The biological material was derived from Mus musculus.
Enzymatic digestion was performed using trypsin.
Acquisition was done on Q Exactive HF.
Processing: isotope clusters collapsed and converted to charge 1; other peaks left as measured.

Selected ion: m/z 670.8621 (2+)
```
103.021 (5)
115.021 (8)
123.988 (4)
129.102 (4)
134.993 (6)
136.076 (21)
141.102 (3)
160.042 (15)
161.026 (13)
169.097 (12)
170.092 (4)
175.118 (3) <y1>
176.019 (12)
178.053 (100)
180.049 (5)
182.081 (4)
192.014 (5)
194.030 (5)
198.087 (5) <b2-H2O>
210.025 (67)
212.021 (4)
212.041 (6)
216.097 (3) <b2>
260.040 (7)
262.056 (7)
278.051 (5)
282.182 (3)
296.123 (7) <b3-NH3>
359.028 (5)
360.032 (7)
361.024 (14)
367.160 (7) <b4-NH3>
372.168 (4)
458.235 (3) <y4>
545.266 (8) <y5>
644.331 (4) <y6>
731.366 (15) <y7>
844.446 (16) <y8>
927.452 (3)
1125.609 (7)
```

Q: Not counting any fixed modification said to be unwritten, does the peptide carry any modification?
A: None.

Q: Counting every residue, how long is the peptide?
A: 13 amino acid residues.

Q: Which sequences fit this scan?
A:
1. QSPAILSVSPGER: firm, 99%

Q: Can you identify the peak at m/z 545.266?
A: Peak m/z 545.266 -> y5: the last 5 residues (SPGER), charge 1+.

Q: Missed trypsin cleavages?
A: None present.